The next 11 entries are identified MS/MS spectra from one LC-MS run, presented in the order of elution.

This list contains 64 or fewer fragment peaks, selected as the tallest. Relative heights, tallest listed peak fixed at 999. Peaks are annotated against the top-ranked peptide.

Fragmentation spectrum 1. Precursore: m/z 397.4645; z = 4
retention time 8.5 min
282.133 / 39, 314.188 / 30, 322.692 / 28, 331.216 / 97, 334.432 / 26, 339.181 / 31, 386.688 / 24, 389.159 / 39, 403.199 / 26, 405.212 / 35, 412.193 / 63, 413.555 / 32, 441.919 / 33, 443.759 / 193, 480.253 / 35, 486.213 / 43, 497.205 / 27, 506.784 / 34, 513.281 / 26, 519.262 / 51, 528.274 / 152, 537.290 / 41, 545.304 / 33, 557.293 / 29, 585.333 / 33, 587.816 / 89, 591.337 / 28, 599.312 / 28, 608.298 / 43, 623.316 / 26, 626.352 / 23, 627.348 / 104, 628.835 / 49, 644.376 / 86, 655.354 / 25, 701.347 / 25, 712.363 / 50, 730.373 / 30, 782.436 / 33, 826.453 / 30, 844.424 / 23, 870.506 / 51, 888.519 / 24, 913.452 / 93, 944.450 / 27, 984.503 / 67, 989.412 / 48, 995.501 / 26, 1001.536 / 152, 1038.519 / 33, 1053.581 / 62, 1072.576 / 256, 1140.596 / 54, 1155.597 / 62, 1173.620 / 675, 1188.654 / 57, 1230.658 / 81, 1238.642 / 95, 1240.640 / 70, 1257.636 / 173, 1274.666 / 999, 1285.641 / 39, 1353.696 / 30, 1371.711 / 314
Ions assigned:
- 331.216: y2+ +RR
- 545.304: y4+ +VD
- 644.376: y5+ +V
- 322.692: y5++
- 443.759: y7++ +NK
- 1001.536: y8+ +D
- 1072.576: y9+ +A
- 1173.620: y10+ +T
- 1274.666: y11+ +T
- 1371.711: y12+ +P
- 314.188: y2-NH3+
- 627.348: y5-NH3+
- 984.503: y8-NH3+
- 1257.636: y11-NH3+
- 1353.696: y12-H2O+
- 389.159: int TTAD
- 486.213: int PTTAD
Proposed peptides: {"SKPTTADNKVVDRR": "99%"}
Theoretical neutral mass: 1585.8536 Da
Bonds covered: 9 of 13
Observed mass: 1585.829 Da

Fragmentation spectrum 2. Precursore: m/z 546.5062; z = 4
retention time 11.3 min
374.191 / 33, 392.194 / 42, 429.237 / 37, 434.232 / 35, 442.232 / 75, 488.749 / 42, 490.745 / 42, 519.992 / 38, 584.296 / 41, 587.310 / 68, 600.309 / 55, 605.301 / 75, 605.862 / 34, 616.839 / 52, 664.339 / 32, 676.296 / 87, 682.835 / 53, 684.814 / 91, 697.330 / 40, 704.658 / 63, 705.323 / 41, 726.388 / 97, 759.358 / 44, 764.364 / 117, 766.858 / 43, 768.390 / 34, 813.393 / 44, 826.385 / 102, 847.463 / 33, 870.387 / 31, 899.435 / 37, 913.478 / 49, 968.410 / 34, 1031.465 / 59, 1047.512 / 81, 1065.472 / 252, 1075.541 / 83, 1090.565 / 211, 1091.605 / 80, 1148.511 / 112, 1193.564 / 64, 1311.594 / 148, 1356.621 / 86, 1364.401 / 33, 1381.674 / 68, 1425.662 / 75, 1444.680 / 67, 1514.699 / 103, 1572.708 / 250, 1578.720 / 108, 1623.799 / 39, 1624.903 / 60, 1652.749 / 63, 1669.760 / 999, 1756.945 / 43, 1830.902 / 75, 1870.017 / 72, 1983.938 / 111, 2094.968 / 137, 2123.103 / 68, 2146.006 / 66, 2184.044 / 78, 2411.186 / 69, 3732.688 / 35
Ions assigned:
- 442.232: y4+
- 605.301: y5+ +Y
- 1311.594: y12+
- 684.814: y13++ +G
- 1572.708: y15+ +GF
- 1669.760: y16+ +P
- 899.435: y17++ +K
- 704.658: y20+++ +EGQ
- 1578.720: b16+
- 676.296: y13-NH3++
- 1652.749: y16-NH3+
- 826.385: y16-H2O++
- 2094.968: y20-NH3+
Proposed peptides: {"AEGQKPGFGYGGRASDYKSAH": "90%"}
Theoretical neutral mass: 2182.0192 Da
Bonds covered: 8 of 20
Observed mass: 2181.996 Da

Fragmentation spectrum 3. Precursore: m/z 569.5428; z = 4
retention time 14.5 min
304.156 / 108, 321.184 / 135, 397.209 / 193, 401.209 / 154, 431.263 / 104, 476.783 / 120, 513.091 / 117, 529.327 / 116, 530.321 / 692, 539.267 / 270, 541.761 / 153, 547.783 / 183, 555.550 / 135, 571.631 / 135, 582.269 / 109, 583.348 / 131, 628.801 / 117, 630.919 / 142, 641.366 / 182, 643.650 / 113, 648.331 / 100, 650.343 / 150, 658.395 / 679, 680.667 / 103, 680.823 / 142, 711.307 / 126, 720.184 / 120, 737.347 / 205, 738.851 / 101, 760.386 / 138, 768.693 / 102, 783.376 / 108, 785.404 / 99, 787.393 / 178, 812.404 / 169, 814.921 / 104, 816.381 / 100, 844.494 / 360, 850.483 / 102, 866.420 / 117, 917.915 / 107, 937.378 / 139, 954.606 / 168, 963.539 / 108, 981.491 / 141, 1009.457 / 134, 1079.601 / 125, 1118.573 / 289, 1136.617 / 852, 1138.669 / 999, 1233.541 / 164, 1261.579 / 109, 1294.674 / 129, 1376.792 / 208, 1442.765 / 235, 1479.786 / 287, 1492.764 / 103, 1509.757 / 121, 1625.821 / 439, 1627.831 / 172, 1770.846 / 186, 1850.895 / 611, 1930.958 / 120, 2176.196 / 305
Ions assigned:
- 431.263: y3+ +QRK
- 530.321: y4+ +V
- 658.395: y5+ +Q
- 844.494: y7+ +SV
- 1294.674: y11+
- 1625.821: y14+ +PSF
- 650.343: b6+
- 981.491: b9+ +PSF
- 680.823: b12++ +SEY
- 641.366: y5-NH3+
- 321.184: y5-NH3++
Proposed peptides: {"PTPKPEPSFSEYASVQVQRK": "90%"}
Theoretical neutral mass: 2274.1644 Da
Bonds covered: 7 of 19
Observed mass: 2274.142 Da

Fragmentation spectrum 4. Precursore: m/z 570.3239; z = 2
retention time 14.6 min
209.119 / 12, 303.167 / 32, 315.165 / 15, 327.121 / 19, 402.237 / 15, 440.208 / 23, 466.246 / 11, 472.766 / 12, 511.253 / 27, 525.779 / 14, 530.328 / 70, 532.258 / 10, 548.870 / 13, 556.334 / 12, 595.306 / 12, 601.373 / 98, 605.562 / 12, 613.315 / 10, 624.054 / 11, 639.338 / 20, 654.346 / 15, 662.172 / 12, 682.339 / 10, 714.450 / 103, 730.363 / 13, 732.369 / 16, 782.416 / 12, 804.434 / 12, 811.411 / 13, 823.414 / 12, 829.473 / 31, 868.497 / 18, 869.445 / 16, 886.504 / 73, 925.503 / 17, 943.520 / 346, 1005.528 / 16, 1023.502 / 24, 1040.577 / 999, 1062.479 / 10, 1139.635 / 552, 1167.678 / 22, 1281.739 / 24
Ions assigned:
- 303.167: y2+ +QR
- 402.237: y3+ +V
- 530.328: y4+ +K
- 601.373: y5+ +A
- 714.450: y6+ +L
- 829.473: y7+ +D
- 886.504: y8+ +G
- 943.520: y9+ +G
- 1040.577: y10+ +P
- 868.497: y8-H2O+
- 869.445: y8-NH3+
- 925.503: y9-H2O+
- 1023.502: y10-NH3+
- 1139.635: precursor+
- 327.121: int PGGD
- 440.208: int PGGDL
Proposed peptides: {"VPGGDLAKVQR": "99%"}
Theoretical neutral mass: 1138.6459 Da
Bonds covered: 9 of 10
Observed mass: 1138.633 Da

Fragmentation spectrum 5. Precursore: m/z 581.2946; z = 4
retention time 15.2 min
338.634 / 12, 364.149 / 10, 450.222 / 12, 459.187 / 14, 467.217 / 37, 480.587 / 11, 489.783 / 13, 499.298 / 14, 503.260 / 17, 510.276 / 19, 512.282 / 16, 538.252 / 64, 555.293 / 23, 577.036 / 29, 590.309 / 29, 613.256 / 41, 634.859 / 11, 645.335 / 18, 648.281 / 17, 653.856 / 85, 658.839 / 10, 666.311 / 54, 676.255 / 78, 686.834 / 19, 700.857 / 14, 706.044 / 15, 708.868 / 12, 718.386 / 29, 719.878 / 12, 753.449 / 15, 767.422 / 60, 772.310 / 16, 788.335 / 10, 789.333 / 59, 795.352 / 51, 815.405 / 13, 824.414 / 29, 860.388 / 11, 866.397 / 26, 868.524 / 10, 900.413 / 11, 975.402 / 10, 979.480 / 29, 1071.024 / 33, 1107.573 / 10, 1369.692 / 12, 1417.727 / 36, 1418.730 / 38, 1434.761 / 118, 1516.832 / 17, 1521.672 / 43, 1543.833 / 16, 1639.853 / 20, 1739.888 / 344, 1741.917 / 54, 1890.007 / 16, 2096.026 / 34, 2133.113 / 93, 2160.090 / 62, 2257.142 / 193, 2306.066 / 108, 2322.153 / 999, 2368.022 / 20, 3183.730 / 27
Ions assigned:
- 467.217: y3+ +ERY
- 538.252: y4+ +A
- 666.311: y5+ +Q
- 795.352: y6+ +E
- 866.397: y7+ +A
- 979.480: y8+ +L
- 1107.573: y9+ +K
- 653.856: y11++ +KA
- 1434.761: y12+ +Q
- 767.422: y13++ +V
- 1890.007: y16+ +NEL
- 2133.113: y18+ +DK
- 676.255: b5+
- 338.634: b5++
- 789.333: b6+ +L
- 1071.024: b18++
- 648.281: y5-H2O+
- 645.335: y11-NH3++
- 1417.727: y12-NH3+
- 708.868: y12-H2O++
- 1516.832: y13-NH3+
- 772.310: b6-NH3+
- 824.414: b7-CH4SO+
- 719.878: b12-H2O++
- 1639.853: b14-NH3+
- 577.036: precursor-NH3++++
- 2322.153: precursor+
- 1418.730: y12-NH3+ isotope
Proposed peptides: {"(+42.01)-M(+15.99)DKNELVQKAKLAEQAERY": "99%"}
Theoretical neutral mass: 2321.1685 Da
Bonds covered: 14 of 18
Observed mass: 2321.149 Da

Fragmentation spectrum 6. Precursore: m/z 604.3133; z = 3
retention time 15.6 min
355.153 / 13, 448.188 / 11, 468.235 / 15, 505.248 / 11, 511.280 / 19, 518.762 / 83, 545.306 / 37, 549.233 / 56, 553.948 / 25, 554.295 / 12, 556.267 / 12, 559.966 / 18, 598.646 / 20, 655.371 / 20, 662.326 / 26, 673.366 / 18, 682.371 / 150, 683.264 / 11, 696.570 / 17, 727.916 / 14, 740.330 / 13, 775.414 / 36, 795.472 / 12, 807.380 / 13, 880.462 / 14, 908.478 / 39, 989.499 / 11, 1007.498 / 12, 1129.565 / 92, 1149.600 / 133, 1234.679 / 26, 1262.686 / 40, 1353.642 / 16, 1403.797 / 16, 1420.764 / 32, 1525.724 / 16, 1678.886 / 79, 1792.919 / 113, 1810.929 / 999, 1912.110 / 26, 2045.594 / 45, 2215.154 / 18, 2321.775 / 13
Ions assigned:
- 448.188: y4+
- 549.233: y5+ +T
- 662.326: y6+ +I
- 775.414: y7+ +L
- 1129.565: y10+ +PEQ
- 545.306: b4+
- 682.371: b5+ +H
- 908.478: b7+ +PE
- 518.762: b8++ +Q
- 1149.600: b9+ +L
- 1262.686: b10+ +I
- 1420.764: b12+ +TG
- 556.267: y10-H2O++
- 673.366: b11-H2O++
- 880.462: a7+
- 1234.679: a10+
- 598.646: precursor-NH3+++
- 1810.929: precursor+
- 355.153: int PEQ
- 468.235: int PEQL
Proposed peptides: {"RQLFHPEQLITGKED": "99%"}
Theoretical neutral mass: 1809.9373 Da
Bonds covered: 8 of 14
Observed mass: 1809.918 Da

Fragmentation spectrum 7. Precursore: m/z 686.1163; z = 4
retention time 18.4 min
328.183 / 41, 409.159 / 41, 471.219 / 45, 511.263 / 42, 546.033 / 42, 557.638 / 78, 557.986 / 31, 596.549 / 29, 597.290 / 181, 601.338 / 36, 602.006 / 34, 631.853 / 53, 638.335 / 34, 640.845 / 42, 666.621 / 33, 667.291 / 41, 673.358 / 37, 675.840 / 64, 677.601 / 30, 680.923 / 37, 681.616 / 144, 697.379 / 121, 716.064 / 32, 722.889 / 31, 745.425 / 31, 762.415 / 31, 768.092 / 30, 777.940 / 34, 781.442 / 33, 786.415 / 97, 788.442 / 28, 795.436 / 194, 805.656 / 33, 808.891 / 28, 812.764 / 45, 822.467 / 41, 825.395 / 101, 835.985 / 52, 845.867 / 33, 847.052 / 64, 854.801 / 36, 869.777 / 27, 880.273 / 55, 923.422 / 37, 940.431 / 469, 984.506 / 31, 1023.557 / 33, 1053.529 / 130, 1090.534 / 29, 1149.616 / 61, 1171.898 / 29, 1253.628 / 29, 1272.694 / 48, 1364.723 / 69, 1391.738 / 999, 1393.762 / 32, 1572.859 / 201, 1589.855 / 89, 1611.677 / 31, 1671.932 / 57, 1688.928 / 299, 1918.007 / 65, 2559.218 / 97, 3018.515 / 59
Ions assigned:
- 597.290: y5+
- 825.395: y7+ +EV
- 940.431: y8+ +D
- 1053.529: y9+ +I
- 1253.628: y11+ +TV
- 675.840: y12++ +P
- 1149.616: b10+
- 631.853: b11++ +L
- 1391.738: b12+ +E
- 1589.855: b14+ +PT
- 795.436: b14++
- 1688.928: b15+ +V
- 601.338: b16+++ +I
- 1023.557: b18++ +DE
- 923.422: y8-NH3+
- 1572.859: b14-NH3+
- 786.415: b14-H2O++
- 1671.932: b15-NH3+
- 835.985: b15-H2O++
- 681.616: precursor-H2O++++
- 328.183: int VDL
Proposed peptides: {"KHVPRAVFVDLEPTVIDEVRTGTY": "90%"}
Theoretical neutral mass: 2740.4548 Da
Bonds covered: 10 of 23
Observed mass: 2740.436 Da

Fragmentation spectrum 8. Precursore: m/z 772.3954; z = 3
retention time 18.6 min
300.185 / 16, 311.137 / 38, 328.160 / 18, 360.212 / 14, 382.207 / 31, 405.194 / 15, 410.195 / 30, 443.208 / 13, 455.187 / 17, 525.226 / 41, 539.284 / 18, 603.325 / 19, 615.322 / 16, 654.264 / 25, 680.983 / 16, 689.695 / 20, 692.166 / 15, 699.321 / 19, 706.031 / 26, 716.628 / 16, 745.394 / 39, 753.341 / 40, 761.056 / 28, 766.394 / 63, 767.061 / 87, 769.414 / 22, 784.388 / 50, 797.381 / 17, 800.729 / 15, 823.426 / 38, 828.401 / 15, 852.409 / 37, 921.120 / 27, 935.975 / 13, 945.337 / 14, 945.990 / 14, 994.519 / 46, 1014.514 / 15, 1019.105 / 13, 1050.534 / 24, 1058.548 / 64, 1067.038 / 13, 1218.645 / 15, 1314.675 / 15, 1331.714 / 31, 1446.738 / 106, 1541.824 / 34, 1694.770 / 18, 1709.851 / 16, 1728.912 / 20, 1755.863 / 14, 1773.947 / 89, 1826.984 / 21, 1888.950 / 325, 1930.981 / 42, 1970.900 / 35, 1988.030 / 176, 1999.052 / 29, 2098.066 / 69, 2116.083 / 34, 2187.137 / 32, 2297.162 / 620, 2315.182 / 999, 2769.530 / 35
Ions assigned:
- 360.212: y3+ +VLE
- 603.325: y5+ +DK
- 1218.645: y10+
- 1331.714: y11+ +I
- 1446.738: y12+ +D
- 1773.947: y15+ +EVV
- 1888.950: y16+ +D
- 1988.030: y17+ +V
- 994.519: y17++
- 2116.083: y18+ +Q
- 1058.548: y18++
- 706.031: y18+++
- 2187.137: y19+ +A
- 328.160: b3+ +QAQ
- 935.975: y16-H2O++
- 2098.066: y18-H2O+
- 311.137: b3-NH3+
- 410.195: b4-NH3+
- 525.226: b5-NH3+
- 654.264: b6-NH3+
- 753.341: b7-NH3+
- 852.409: b8-NH3+
- 766.394: precursor-H2O+++
- 2315.182: precursor+
- 443.208: int VDEV
Proposed peptides: {"QAQVDEVVDIM(+15.99)RVNVDKVLE": "99%"}
Theoretical neutral mass: 2314.1839 Da
Bonds covered: 10 of 19
Observed mass: 2314.164 Da

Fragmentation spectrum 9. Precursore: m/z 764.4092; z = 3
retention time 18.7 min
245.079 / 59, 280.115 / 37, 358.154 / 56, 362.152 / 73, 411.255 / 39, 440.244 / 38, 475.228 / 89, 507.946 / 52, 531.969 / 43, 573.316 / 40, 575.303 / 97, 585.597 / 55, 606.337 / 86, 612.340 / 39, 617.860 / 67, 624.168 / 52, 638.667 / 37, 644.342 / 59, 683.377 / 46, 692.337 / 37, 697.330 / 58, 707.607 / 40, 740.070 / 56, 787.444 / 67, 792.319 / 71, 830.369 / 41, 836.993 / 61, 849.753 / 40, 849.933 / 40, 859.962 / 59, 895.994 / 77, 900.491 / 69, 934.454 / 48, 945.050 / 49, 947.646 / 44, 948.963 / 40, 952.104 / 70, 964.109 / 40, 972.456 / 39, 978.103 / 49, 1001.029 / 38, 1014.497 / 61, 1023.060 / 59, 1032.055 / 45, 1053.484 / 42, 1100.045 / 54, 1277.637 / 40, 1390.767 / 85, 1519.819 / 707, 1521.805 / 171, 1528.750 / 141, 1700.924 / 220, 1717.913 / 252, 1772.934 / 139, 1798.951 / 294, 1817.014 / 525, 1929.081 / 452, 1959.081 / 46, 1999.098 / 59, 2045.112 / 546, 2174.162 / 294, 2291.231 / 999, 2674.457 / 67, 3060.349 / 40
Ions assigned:
- 362.152: y3+ +DEV
- 475.228: y4+ +I
- 1014.497: y9+
- 1798.951: y16+
- 1390.767: b13+
- 1519.819: b14+ +E
- 1717.913: b16+ +PT
- 1817.014: b17+ +V
- 2045.112: b19+ +ID
- 1023.060: b19++
- 2174.162: b20+ +E
- 573.316: b6-NH3+
- 1700.924: b16-NH3+
- 900.491: b17-NH3++
- 2291.231: precursor+
- 245.079: int DE
- 358.154: int DLE
- 411.255: int PTVI
Proposed peptides: {"AGKHVPRAVFVDLEPTVIDEV": "90%"}
Theoretical neutral mass: 2290.2321 Da
Bonds covered: 9 of 20
Observed mass: 2290.206 Da

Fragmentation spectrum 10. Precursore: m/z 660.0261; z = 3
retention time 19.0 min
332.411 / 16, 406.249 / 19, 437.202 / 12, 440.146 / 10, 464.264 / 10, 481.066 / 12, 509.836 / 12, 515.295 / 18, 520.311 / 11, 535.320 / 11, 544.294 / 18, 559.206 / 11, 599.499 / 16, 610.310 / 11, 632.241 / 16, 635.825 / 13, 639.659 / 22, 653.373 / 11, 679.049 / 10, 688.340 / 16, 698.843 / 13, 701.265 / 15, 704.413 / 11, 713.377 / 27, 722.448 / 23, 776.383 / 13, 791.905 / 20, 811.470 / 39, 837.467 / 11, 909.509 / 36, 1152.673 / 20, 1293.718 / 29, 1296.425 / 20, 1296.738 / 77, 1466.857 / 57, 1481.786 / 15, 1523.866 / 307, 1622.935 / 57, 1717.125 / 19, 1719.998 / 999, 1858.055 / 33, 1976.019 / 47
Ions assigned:
- 515.295: y5+
- 811.470: y8+ +PAK
- 406.249: y8++
- 520.311: y10++ +LD
- 1152.673: y11+ +L
- 1296.738: y13+ +GS
- 1466.857: y15+ +GL
- 1523.866: y16+ +G
- 1622.935: y17+ +V
- 1719.998: y18+ +P
- 909.509: y9-NH3+
- 437.202: b4-H2O+
Proposed peptides: {"EEPVGGLGSLLDPAKKSPIA": "90%"}
Theoretical neutral mass: 1977.0783 Da
Bonds covered: 9 of 19
Observed mass: 1977.056 Da

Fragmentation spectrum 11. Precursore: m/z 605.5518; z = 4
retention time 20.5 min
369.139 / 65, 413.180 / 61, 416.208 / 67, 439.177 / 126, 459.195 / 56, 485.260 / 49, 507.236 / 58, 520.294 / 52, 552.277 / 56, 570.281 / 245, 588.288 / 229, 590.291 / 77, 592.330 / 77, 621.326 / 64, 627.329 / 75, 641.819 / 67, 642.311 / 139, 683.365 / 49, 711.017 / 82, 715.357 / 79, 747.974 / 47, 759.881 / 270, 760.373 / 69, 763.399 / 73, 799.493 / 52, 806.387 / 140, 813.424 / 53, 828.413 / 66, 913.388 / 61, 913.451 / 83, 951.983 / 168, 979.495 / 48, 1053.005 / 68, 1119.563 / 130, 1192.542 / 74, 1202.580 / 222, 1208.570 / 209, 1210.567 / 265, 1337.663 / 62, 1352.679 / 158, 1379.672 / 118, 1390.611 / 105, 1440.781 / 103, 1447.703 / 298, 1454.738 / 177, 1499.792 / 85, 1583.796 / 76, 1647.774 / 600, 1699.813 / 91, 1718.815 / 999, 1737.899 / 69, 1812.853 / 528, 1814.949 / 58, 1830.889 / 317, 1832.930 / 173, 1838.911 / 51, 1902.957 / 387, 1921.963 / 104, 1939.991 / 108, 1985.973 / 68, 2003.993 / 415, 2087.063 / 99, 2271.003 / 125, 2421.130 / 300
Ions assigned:
- 806.387: y6+
- 1447.703: y11+
- 759.881: y12++ +A
- 1647.774: y13+ +E
- 1718.815: y14+ +A
- 1902.957: y16+ +AI
- 951.983: y16++
- 2003.993: y17+ +T
- 1053.005: y18++ +T
- 416.208: b4+
- 588.288: b6+ +TA
- 715.357: y11-H2O++
- 1454.738: y12-CH4SO+
- 1583.796: y13-CH4SO+
- 1814.949: y15-NH3+
- 1939.991: y17-CH4SO+
- 1985.973: y17-H2O+
- 2087.063: y18-H2O+
- 570.281: b6-H2O+
- 683.365: b7-H2O+
- 485.260: int AWAR
- 760.373: y12++ isotope
Proposed peptides: {"LSNTTAIAEAWARLDHKFDLM(+15.99)": "85%"}
Theoretical neutral mass: 2418.2002 Da
Bonds covered: 9 of 20
Observed mass: 2418.178 Da

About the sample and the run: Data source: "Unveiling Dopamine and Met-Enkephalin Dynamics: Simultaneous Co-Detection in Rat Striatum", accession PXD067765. Taxonomy: Rattus norvegicus. Fast-scan cyclic voltammetry at carbon microelectrodes was used to co-detect dopamine and met-enkephalin release in rat striatal slices under electrical stimulation of varying parameters. Peptides released from slices were captured on C18 microbeads and analysed by mass spectrometry to validate the enkephalin signals. Sample conditions: material: striatal slice releasate; extract: C18 microbead capture. Proteolytic digestion was not part of the sample preparation. Mass spectrometer: timsTOF Pro 2.